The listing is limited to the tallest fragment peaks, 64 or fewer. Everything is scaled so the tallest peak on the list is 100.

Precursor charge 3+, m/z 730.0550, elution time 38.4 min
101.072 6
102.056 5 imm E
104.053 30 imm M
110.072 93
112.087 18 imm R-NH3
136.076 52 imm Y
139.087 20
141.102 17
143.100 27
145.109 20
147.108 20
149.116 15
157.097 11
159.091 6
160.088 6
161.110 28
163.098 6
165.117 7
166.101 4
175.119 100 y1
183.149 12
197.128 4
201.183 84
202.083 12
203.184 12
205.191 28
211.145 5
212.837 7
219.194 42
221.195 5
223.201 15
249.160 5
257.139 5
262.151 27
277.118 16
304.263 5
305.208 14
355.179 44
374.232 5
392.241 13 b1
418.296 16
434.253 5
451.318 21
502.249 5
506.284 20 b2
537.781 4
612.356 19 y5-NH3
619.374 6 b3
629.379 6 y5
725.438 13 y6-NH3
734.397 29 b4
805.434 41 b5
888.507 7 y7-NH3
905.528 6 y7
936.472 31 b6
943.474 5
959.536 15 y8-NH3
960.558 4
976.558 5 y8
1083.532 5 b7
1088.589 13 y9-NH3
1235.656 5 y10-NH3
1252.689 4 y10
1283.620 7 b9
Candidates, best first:
* (+304.21)-SNIDAMFEAYIANLRR	0.99
Molecular formula: C89[13C]7H154N27[15N]O28S | Calculated mass: 2187.1413 Da | Precursor error: +0.8 ppm | Share of listed intensity explained: 39% | Measured neutral mass: 2187.143 Da | Order taken from the database: Y10-I11, A12-R15

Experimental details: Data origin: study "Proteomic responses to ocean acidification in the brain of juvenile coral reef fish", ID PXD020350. The sample originates from Acanthochromis polyacanthus. Recorded for this sample: material: whole brain; time: juvenile, 5 weeks old; extract: protein, tryptic peptides, SCX fractionated; mixed channels: control and elevated CO2 (short-term, long-term, inter-generational) for sensitive and tolerant parental phenotypes. Digested with trypsin. The instrument was Q Exactive HF.